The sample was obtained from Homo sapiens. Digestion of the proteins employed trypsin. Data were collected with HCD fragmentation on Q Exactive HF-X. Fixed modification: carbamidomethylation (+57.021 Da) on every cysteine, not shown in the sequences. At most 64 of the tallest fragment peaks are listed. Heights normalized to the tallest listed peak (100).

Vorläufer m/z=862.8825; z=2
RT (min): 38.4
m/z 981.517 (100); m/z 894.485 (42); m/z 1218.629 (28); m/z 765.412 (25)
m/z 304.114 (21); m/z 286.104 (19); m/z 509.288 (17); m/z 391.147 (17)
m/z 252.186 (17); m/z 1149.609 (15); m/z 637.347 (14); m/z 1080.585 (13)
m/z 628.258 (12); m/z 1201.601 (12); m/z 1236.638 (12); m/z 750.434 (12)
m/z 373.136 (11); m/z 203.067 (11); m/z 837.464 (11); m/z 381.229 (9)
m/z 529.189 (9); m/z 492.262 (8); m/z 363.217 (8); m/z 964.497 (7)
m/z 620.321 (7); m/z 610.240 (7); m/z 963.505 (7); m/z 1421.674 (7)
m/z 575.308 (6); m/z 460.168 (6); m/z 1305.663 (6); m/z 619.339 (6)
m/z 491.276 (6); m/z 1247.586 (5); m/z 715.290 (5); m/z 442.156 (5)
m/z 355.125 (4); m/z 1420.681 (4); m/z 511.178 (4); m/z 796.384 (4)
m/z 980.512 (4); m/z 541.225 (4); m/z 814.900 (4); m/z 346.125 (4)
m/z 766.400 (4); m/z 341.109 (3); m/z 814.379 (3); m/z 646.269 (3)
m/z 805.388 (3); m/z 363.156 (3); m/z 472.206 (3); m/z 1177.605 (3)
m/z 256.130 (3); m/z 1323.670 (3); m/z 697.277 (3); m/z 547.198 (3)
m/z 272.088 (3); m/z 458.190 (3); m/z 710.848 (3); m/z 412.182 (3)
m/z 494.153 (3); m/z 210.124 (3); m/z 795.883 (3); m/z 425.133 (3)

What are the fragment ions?
203.067,internal DS
252.186,y2
286.104,b3-H2O
304.114,b3
363.217,y3-H2O
373.136,b4-H2O
381.229,y3
391.147,b4
460.168,b5-H2O
491.276,y4-H2O
492.262,y4-NH3
509.288,y4
547.198,b6-H3PO4
575.308,y11-H3PO4(2+)
619.339,y5-H2O
620.321,y5-NH3
637.347,y5
646.269,b7-H3PO4
750.434,y6
837.464,y7
894.485,y8
963.505,y9-H2O
964.497,y9-NH3
981.517,y9
1080.585,y10
1149.609,y11-H3PO4
1236.638,y12-H3PO4
1247.586,y11
1323.670,y13-H3PO4

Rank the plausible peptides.
STDSSS[Phospho]VSGSLQQETK[Label:2H(4)]
How sure: 0.98

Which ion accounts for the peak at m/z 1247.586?
m/z: 1247.586 | Ion: y11 | Description: the last 11 residues (SVSGSLQQETK), charge 1+

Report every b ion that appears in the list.
b3 and b4.

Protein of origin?
Caspase activity and apoptosis inhibitor 1 (CAAP1, Q9H8G2), residues 89 to 104.

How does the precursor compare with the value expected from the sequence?
The mass error is +3.1 ppm, as the calculated m/z is 862.8798.